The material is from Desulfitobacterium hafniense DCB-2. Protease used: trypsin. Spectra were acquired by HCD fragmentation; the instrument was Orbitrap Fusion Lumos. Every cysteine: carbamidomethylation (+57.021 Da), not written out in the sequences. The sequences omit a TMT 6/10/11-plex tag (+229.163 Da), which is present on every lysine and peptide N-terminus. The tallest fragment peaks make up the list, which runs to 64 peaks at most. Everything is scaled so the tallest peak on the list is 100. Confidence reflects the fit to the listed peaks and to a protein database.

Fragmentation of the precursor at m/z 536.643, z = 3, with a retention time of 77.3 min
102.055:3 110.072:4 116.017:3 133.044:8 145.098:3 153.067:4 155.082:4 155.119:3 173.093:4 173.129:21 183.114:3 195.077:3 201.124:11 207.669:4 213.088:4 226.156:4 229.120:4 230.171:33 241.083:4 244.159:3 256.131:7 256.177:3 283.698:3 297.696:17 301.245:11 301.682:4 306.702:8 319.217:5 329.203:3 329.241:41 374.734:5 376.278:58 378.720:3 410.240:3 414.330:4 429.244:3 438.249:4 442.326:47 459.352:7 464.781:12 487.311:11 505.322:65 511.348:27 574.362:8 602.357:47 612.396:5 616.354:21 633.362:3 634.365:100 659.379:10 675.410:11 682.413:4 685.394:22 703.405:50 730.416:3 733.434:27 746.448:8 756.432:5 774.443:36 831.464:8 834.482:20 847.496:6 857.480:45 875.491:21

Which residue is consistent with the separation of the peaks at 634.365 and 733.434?
The interval measures 99.069 and matches valine (V), residue mass 99.068.

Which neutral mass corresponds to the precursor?
1606.907 Da = 3 × (m/z − 1.00728).

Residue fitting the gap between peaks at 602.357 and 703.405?
The step is 101.048; threonine (T) has residue mass 101.048 and matches it.

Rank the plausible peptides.
VICTATVEEK
Probability: 99%

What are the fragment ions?
102.055 Imm-E, 133.044 Imm-C(cam), 145.098 internal TA-CO, 155.082 internal TA-H2O, 173.093 internal TA, 173.129 internal TV-CO, 183.114 internal TV-H2O, 201.124 internal TV, 229.120 internal VE, 230.171 tag ion, 244.159 y2-H2O++, 301.245 a1, 329.241 b1, 376.278 y1, 414.330 a2, 442.326 b2, 487.311 y2-H2O, 505.322 y2, 574.362 a3, 602.357 b3, 616.354 y3-H2O, 634.365 y3, 675.410 a4, 685.394 b4-H2O, 703.405 b4, 733.434 y4, 746.448 a5, 756.432 b5-H2O, 774.443 b5, 834.482 y5, 847.496 a6, 857.480 b6-H2O, 875.491 b6

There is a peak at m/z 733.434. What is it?
Ion y4 is the peak at m/z 733.434: the last 4 residues (VEEK), charge 1+.